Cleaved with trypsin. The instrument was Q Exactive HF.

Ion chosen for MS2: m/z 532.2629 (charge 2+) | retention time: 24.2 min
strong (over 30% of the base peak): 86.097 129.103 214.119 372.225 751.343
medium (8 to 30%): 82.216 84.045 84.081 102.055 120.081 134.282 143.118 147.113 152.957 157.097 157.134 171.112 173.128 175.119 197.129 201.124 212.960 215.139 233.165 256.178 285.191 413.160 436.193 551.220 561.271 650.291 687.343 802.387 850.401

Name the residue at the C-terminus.
R = arginine.

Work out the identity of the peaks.
mz,ion
175.12,y1
214.12,b3
436.19,y4
551.22,y5
650.29,y6
687.34,y7-CH4SO
751.34,y7
850.40,y8

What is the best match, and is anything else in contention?
1) GGVVTVDM[Oxidation]GGR: confident